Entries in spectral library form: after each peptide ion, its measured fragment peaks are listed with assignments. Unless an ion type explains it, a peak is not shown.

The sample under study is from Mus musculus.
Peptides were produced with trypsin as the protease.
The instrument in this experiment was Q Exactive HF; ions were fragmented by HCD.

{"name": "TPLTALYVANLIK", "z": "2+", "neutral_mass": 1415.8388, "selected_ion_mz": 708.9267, "peak_list": [[129.102, 49, "y1-H2O+"], [130.086, 31, "y1-NH3+"], [136.076, 36, "imm(Y)"], [147.113, 44, "y1+"], [171.113, 100, "a2+"], [183.149, 65, "internal PL-CO"], [186.087, 15, "internal AN"], [187.145, 12, "internal LT-CO"], [197.128, 22, "internal LT-H2O"], [199.108, 70, "b2+"], [200.140, 12, "internal NL-CO"], [211.144, 46, "internal PL"], [215.139, 25, "internal LT"], [228.135, 18, "internal NL"], [260.196, 24, "y2+"], [268.166, 26, "internal LTA-H2O"], [285.156, 13, "internal VAN"], [286.175, 13, "internal LTA"], [294.181, 56, "b3-H2O+"], [299.171, 20, "internal ANL"], [312.191, 69, "b3+"], [373.281, 13, "y3+"], [383.228, 13, "internal PLTA"], [395.230, 32, "b4-H2O+"], [413.239, 31, "b4+"], [466.267, 27, "b5-H2O+"], [484.274, 15, "b5+"], [487.325, 21, "y4+"], [496.313, 11, "internal PLTAL"], [558.361, 35, "y5+"], [820.494, 51, "y7+"], [933.571, 40, "y8+"], [1004.611, 35, "y9+"], [1105.657, 45, "y10+"], [1218.751, 19, "y11+"]]}
Confidence: 0.99

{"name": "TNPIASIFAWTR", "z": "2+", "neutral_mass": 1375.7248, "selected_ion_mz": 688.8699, "peak_list": [[120.081, 46, "imm(F)"], [157.134, 4, "internal IA-CO"], [159.091, 15, "imm(W)"], [173.129, 6, "internal SI-CO"], [175.119, 21, "y1+"], [183.114, 4, "internal SI-H2O"], [183.149, 100, "internal PI-CO"], [185.129, 4, "internal IA"], [198.088, 4, "b2-H2O+"], [199.072, 8, "b2-NH3+"], [201.124, 6, "internal SI"], [211.144, 30, "internal PI"], [216.098, 46, "b2+"], [276.166, 7, "y2+"], [282.181, 24, "internal PIA"], [285.157, 3, "a3+"], [296.125, 5, "b3-NH3+"], [313.151, 10, "b3+"], [369.213, 7, "internal PIAS"], [398.242, 6, "a4+"], [409.208, 5, "b4-NH3+"], [426.234, 4, "b4+"], [445.220, 6, "y3-NH3+"], [462.244, 9, "y3+"], [533.283, 11, "y4+"], [581.325, 9, "y10++"], [680.352, 32, "y5+"], [793.436, 13, "y6+"], [880.468, 41, "y7+"], [933.497, 3, "y8-H2O+"], [951.505, 84, "y8+"], [1064.591, 15, "y9+"], [1161.641, 32, "y10+"]]}
Confidence: 0.99

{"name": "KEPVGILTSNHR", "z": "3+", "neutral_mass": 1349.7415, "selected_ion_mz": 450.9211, "peak_list": [[158.093, 16, "y1-NH3+"], [169.097, 16, "b3-H2O++"], [175.119, 100, "y1+"], [240.134, 29, "b2-H2O+"], [254.149, 38, "internal PVG"], [258.144, 28, "b2+"], [307.654, 22, "y5++"], [312.179, 14, "y2+"], [364.198, 10, "y6++"], [367.233, 32, "internal PVGI"], [426.221, 13, "y3+"], [511.288, 24, "b5+"], [513.251, 50, "y4+"], [597.273, 9, "y5-NH3+"], [607.351, 9, "b6-NH3+"], [614.299, 96, "y5+"], [624.374, 28, "b6+"], [727.383, 45, "y6+"], [897.494, 20, "y8+"]]}
Confidence: 0.99